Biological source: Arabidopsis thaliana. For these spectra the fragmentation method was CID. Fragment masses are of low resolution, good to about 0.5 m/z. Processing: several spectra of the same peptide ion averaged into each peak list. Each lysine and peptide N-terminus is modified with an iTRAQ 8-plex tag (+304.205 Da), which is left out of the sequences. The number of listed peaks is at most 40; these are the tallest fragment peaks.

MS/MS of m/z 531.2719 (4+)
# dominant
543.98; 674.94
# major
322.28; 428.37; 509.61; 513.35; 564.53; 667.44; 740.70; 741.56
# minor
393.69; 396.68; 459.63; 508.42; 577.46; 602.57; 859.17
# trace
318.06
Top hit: TGTPLVYGGWPDHDFR (fairly high)
Modified residues: only the fixed ones
Elemental formula: C91[13C]7H140N25[15N]O27
Monoisotopic mass: 2121.0586 Da
Protein match: EP1-like glycoprotein 2 (At1g78830, Q9ZVA2)
Organism: Arabidopsis thaliana
Fragment matches: 322.28 -> y2+ +FR, 393.69 -> y6++, 543.98 -> y9++ +GGW, 674.94 -> y11++ +VY, 859.17 -> y15++, 564.53 -> b3+ +TGT